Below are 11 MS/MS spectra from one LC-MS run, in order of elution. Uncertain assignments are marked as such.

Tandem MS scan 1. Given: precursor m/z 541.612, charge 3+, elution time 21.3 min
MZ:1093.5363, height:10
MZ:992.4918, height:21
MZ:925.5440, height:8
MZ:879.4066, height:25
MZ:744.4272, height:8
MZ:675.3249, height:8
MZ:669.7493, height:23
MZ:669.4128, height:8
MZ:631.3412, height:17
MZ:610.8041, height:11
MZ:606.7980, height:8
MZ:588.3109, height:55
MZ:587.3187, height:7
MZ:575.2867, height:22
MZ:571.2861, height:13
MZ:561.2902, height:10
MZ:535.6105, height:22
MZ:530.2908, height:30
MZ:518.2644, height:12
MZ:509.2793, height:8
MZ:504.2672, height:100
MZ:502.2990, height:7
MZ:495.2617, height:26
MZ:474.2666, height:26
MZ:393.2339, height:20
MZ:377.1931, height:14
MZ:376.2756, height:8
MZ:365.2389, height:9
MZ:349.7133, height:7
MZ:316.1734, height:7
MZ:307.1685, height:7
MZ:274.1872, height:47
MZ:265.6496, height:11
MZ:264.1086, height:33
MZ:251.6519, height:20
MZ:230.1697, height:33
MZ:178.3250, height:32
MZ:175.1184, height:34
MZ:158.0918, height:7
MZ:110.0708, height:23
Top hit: (+229.16)-YHTIN(-17.03)GHNAEVR [70%]; else other [30%]
Explained peaks:
175.1184: y1
274.1872: y2
474.2666: y4
588.3109: y5
879.4066: y8
992.4918: y9
1093.5363: y10
393.2339: b1
530.2908: b2
265.6496: b2^2+
631.3412: b3
316.1734: b3^2+
744.4272: b4
518.2644: b7^2+
575.2867: b8^2+
610.8041: b9^2+
675.3249: b10^2+
158.0918: y1-17
571.2861: y5-17
606.7980: y11-18^2+
307.1685: b3-18^2+
365.2389: a1
502.2990: a2
535.6105: prec-18^3+
110.0708: immonium H
230.1697: whole tag

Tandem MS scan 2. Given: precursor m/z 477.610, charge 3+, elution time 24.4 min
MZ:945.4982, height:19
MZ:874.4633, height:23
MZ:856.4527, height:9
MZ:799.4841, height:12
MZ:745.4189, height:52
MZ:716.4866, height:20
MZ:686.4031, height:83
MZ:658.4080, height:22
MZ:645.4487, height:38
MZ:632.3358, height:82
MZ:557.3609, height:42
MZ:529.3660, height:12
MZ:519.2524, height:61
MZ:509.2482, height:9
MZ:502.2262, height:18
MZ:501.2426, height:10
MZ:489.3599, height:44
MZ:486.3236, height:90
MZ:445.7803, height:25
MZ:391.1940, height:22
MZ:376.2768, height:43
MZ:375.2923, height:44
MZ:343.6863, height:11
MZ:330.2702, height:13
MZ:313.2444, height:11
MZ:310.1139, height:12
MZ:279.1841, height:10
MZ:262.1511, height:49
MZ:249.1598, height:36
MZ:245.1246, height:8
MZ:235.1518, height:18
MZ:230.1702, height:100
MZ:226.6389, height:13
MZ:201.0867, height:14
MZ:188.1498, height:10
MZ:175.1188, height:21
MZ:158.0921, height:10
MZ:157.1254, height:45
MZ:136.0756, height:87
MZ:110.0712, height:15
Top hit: K(+229.16)QAEILQESR [95%]
Chemical formula: C58[13C]4H108N17[15N]O20 | Calculated monoisotopic mass: 1429.8092 Da | Bonds covered: 8 of 9 | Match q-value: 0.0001 | Order not fixed by the main ion series: K1-Q2
Explained peaks:
175.1188: y1
262.1511: y2
391.1940: y3
519.2524: y4
632.3358: y5
745.4189: y6
874.4633: y7
945.4982: y8
486.3236: b2
557.3609: b3
279.1841: b3^2+
686.4031: b4
799.4841: b5
158.0921: y1-17
245.1246: y2-17
501.2426: y4-18
502.2262: y4-17
856.4527: y7-18
235.1518: b2-17^2+
330.2702: a1
529.3660: a3
658.4080: a4
201.0867: int(AE)
230.1702: whole tag

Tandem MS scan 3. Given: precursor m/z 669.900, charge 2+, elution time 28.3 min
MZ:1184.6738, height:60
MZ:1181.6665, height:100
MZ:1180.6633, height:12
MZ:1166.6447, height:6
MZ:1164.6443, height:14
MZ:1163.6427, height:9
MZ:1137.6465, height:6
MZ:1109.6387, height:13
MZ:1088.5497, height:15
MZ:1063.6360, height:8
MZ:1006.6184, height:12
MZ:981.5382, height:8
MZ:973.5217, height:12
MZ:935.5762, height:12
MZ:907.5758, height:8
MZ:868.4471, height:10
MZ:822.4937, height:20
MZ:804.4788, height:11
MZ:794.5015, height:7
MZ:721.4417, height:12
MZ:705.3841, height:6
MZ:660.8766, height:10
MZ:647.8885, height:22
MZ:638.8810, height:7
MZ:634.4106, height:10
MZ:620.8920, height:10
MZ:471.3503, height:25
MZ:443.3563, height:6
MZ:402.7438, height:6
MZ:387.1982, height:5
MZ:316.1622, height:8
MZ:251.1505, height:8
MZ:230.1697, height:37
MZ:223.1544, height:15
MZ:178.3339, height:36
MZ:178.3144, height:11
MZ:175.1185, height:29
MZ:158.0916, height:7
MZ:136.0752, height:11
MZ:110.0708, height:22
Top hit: K(+229.16)IYSTLAGTR [75%]; else (+229.16)-KIYSTLAGTR [20%]
Positional isomers that this scan does not fully resolve.
Explained peaks under the best match:
175.1185: y1
705.3841: y7
868.4471: y8
981.5382: y9
471.3503: b2
634.4106: b3
721.4417: b4
822.4937: b5
935.5762: b6
1006.6184: b7
1063.6360: b8
158.0916: y1-17
316.1622: y3-17
387.1982: y4-17
804.4788: b5-18
402.7438: b5-18^2+
443.3563: a2
794.5015: a5
907.5758: a6
136.0752: immonium Y
230.1697: whole tag

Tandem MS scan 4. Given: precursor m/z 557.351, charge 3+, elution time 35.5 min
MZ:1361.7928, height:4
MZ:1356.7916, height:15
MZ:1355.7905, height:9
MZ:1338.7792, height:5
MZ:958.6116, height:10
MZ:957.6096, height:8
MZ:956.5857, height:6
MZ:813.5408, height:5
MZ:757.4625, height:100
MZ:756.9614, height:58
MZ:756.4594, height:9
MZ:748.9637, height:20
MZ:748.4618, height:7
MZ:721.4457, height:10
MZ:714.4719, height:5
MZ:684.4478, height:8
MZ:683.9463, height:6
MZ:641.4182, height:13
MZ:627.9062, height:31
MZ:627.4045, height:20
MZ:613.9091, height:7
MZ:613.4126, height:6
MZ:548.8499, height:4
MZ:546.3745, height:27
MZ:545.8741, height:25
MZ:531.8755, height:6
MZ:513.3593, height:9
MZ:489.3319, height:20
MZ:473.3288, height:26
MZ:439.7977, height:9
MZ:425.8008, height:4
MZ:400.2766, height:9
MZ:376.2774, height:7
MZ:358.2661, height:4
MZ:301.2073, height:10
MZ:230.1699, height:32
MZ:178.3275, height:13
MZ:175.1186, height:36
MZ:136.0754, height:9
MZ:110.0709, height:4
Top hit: (+229.16)-KK(+229.16)YVIYIER [50%]; else K(+229.16)K(+229.16)YVIYIER [40%]
Positional isomers that this scan does not fully resolve.
Explained peaks under the best match:
175.1186: y1
358.2661: b1
439.7977: b3^2+
489.3319: b4^2+
545.8741: b5^2+
627.4045: b6^2+
683.9463: b7^2+
748.4618: b8^2+
136.0754: immonium Y
230.1699: whole tag
546.3745: b5^2+ iso1
627.9062: b6^2+ iso1
684.4478: b7^2+ iso1

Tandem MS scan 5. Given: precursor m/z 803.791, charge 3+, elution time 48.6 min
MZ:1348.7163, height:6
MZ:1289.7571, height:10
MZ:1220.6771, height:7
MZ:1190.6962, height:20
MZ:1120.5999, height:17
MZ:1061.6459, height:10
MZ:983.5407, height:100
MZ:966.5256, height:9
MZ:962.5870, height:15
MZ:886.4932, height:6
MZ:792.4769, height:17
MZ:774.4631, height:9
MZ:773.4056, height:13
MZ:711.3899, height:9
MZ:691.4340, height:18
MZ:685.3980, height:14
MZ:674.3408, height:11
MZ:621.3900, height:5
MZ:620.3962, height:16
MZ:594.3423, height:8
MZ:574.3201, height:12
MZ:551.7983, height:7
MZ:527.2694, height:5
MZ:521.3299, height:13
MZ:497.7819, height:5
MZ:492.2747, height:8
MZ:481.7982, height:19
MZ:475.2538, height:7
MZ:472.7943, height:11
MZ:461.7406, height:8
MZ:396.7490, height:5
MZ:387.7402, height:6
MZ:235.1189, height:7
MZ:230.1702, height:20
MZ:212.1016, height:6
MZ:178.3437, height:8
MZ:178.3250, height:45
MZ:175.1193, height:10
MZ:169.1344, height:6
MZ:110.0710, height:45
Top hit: K(+229.16)YVATLGVEVHPLVFHTNR [80%]; else (+229.16)-KYVATLGVEVHPLVFHTNR [15%]
Positional isomers that this scan does not fully resolve.
Explained peaks under the best match:
175.1193: y1
527.2694: y4
674.3408: y5
773.4056: y6
886.4932: y7
983.5407: y8
492.2747: y8^2+
1120.5999: y9
1348.7163: y11
521.3299: b2
620.3962: b3
691.4340: b4
792.4769: b5
396.7490: b5^2+
962.5870: b7
481.7982: b7^2+
1061.6459: b8
1190.6962: b9
1289.7571: b10
966.5256: y8-17
551.7983: y9-18^2+
774.4631: b5-18
387.7402: b5-18^2+
472.7943: b7-18^2+
235.1189: int(HP)
594.3423: int(PLVFH)
110.0710: immonium H
230.1702: whole tag

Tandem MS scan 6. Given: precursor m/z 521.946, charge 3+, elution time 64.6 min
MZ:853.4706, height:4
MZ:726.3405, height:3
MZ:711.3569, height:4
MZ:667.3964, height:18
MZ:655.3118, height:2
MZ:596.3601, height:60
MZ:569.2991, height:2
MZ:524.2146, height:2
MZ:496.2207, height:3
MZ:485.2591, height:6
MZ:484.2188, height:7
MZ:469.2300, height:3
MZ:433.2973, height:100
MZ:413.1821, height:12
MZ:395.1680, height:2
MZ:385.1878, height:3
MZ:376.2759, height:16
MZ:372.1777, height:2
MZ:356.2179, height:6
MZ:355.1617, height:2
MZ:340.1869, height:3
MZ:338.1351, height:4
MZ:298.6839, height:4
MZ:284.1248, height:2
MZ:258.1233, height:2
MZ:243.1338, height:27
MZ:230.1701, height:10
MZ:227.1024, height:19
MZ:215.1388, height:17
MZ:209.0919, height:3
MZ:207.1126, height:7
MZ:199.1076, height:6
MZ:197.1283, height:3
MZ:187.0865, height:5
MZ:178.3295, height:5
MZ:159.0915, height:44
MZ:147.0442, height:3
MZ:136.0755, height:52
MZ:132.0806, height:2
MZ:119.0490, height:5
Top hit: LEIEPEWAYGK(+229.16) [99%]
Chemical formula: C71[13C]4H111N14[15N]O21 | Calculated monoisotopic mass: 1562.8183 Da | Bonds covered: 8 of 10 | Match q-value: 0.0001 | Order not fixed by the main ion series: L1-E2, P5-E6
Explained peaks:
376.2759: y1
433.2973: y2
596.3601: y3
298.6839: y3^2+
667.3964: y4
853.4706: y5
243.1338: b2
356.2179: b3
485.2591: b4
711.3569: b6
215.1388: a2
199.1076: int(EP-28)
209.0919: int(EP-18)
227.1024: int(EP)
258.1233: int(WA)
340.1869: int(IEP)
372.1777: int(EIE)
395.1680: int(PEW-18)
413.1821: int(PEW)
469.2300: int(EIEP)
484.2188: int(PEWA)
136.0755: immonium Y
159.0915: immonium W
230.1701: whole tag

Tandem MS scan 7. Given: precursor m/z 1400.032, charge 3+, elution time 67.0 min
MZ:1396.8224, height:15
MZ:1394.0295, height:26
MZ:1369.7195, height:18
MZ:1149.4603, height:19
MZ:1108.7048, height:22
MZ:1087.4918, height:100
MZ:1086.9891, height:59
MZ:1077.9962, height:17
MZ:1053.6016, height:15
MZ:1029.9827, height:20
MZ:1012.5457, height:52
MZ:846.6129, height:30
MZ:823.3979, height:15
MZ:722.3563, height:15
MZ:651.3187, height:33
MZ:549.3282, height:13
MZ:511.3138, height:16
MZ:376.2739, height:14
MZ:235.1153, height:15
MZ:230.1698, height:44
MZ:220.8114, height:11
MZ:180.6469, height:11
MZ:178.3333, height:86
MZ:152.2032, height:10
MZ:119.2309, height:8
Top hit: (+229.16)-EYEATLEEC(+57.02)C(+57.02)AK(+229.16)DDPHAC(+57.02)YSTVFDK(+229.16)LK(+229.16) picked at isotope +2 [90%]
Chemical formula: C172[13C]16H291N39[15N]4O58S3 | Calculated monoisotopic mass: 4195.0723 Da | Bonds covered: 7 of 26 | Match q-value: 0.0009 | Order not fixed by the main ion series: E1-E3, L6-D14, P15-V22, F23-D24, K25-L26
Explained peaks:
376.2739: y1
846.6129: y3
1108.7048: y5
1012.5457: y13^2+
651.3187: b3
722.3563: b4
823.3979: b5
1086.9891: b14^2+
230.1698: whole tag
1087.4918: b14^2+ iso1

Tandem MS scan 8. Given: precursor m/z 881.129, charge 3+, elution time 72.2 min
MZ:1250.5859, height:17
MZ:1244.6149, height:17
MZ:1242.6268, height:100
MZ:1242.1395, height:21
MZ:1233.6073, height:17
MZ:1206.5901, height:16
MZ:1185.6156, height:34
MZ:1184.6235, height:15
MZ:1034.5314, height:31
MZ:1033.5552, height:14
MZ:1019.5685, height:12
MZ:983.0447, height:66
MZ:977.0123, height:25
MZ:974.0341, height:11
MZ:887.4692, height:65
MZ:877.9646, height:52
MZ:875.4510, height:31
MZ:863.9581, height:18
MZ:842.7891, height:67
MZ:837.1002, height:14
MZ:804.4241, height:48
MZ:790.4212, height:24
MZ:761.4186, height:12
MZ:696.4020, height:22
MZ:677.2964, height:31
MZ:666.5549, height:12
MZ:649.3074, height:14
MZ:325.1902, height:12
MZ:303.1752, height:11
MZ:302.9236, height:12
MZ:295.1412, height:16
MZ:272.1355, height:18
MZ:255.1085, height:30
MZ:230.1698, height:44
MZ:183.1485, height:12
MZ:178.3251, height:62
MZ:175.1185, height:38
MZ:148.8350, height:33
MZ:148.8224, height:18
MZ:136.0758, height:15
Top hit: DRYGGQPLFSEK(+229.16)FPTLWSGAR [99%]
Chemical formula: C119[13C]4H182N31[15N]O33 | Calculated monoisotopic mass: 2640.3652 Da | Bonds covered: 11 of 20 | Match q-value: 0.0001 | Order not fixed by the main ion series: Y3-Q6, P7-E11, W17-S18, G19-A20
Explained peaks:
175.1185: y1
303.1752: y3
790.4212: y7
887.4692: y8
1034.5314: y9
696.4020: y10^2+
983.0447: y15^2+
1185.6156: y19^2+
842.7891: y20^3+
272.1355: b2
677.2964: b6
1250.5859: b11
804.4241: b12^2+
877.9646: b13^2+
977.0123: b15^2+
1033.5552: b16^2+
974.0341: y15-18^2+
255.1085: b2-17
649.3074: a6
875.4510: prec-17^3+
136.0758: immonium Y
230.1698: whole tag

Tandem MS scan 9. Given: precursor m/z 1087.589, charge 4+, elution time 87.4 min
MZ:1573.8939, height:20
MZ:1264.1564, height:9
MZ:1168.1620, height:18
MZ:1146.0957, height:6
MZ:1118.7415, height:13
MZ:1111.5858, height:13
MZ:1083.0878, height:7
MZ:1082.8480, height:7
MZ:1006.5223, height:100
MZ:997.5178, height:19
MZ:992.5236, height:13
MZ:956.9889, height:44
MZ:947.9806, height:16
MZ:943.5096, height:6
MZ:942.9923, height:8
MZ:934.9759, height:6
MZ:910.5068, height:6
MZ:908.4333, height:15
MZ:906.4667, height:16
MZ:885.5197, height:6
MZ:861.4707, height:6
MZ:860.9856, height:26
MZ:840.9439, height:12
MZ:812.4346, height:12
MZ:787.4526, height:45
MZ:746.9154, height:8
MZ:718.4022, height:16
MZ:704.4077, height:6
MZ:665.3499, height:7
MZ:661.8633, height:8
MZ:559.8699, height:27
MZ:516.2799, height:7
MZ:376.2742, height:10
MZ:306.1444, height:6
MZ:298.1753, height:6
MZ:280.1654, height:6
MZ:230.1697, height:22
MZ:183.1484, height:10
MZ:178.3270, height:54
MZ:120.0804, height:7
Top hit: (+229.16)-YAGGTNDK(+229.16)GIGMGMTVPISFAVFPNEDGSLQK(+229.16)K(+229.16) picked at isotope +1 [90%]
Chemical formula: C183[13C]16H317N43[15N]4O56S2 | Calculated monoisotopic mass: 4345.3262 Da | Bonds covered: 15 of 32 | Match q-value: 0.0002 | Order not fixed by the main ion series: Y1-D7, K8-G9, P17-I18, S19-A21, P24-D27, G28-K32
Explained peaks:
376.2742: y1
1118.7415: y6
559.8699: y6^2+
1573.8939: y10
787.4526: y10^2+
860.9856: y11^2+
1168.1620: y17^2+
908.4333: b7
661.8633: b9^2+
718.4022: b10^2+
746.9154: b11^2+
812.4346: b12^2+
840.9439: b13^2+
906.4667: b14^2+
956.9889: b15^2+
1006.5223: b16^2+
1111.5858: b18^2+
1264.1564: b21^2+
947.9806: b15-18^2+
997.5178: b16-18^2+
1146.0957: b19-18^2+
1082.8480: prec-18^4+
1083.0878: prec-17^4+
280.1654: int(TVP-18)
298.1753: int(TVP)
306.1444: int(SFA)
516.2799: int(PISFA)
120.0804: immonium F
230.1697: whole tag

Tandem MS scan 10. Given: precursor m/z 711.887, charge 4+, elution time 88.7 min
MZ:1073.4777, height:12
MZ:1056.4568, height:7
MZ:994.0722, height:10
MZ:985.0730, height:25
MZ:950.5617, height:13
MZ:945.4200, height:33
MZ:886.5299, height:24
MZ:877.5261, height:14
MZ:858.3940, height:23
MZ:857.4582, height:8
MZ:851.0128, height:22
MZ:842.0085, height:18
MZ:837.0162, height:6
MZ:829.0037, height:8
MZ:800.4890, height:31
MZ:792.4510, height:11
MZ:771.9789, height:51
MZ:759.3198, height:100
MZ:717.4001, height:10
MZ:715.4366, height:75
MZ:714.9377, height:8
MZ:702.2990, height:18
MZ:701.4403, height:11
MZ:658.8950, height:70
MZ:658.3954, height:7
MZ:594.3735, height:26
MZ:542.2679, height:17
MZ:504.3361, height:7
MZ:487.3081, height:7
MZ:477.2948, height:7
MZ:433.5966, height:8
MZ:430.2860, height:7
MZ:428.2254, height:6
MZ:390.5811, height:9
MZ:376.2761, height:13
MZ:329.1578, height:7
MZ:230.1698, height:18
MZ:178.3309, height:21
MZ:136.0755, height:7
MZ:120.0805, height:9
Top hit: (+229.16)-ELSGTIK(+229.16)EILGTAQSVGC(+57.02)NVD(-18.01)GR [85%]; else other [15%]
Chemical formula: C115[13C]8H208N32[15N]2O40S | Calculated monoisotopic mass: 2843.5217 Da | Bonds covered: 15 of 22 | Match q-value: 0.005 | Order not fixed by the main ion series: E1-T5, I6-K7, D21-R23
Explained peaks:
329.1578: y3
428.2254: y4
542.2679: y5
702.2990: y6
759.3198: y7
858.3940: y8
945.4200: y9
1073.4777: y10
717.4001: b5
594.3735: b7^2+
658.8950: b8^2+
715.4366: b9^2+
771.9789: b10^2+
800.4890: b11^2+
851.0128: b12^2+
886.5299: b13^2+
950.5617: b14^2+
994.0722: b15^2+
1056.4568: y10-17
842.0085: b12-18^2+
877.5261: b13-18^2+
985.0730: b15-18^2+
487.3081: int(K(+229.16)E)
701.4403: int(TIK(+229.16)E)
230.1698: whole tag

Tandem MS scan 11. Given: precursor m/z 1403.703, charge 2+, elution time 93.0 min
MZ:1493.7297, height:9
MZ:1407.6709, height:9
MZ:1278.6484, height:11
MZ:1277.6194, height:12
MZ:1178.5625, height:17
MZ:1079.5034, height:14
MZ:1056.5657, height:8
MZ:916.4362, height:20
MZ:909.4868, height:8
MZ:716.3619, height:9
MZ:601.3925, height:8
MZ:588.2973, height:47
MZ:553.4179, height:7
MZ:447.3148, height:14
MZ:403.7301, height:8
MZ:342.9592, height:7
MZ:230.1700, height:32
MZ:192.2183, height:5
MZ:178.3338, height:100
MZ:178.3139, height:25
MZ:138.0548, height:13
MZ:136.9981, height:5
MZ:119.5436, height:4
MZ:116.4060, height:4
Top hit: (+229.16)-WGDAGAEYVVESTGVFTTMEK(+229.16)A [90%]
Chemical formula: C120[13C]8H194N26[15N]2O40S | Calculated monoisotopic mass: 2805.3937 Da | Bonds covered: 10 of 21 | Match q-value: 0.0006 | Cleavage: one end was not made by the enzyme | Order not fixed by the main ion series: W1-D3, A4-G5, A6-E7, E11-S12, T13-V15, T17-E20, K21-A22
Explained peaks:
447.3148: y2
909.4868: y6
1056.5657: y7
588.2973: b3
716.3619: b5
916.4362: b7
1079.5034: b8
1178.5625: b9
1277.6194: b10
1493.7297: b12
230.1700: whole tag

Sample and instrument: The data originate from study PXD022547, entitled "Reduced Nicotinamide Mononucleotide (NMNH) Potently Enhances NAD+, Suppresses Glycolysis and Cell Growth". The sample was taken from Homo sapiens. Sample conditions: material: cultured cells. Protease: trypsin. MS/MS on Orbitrap Fusion Lumos, fragmentation by HCD.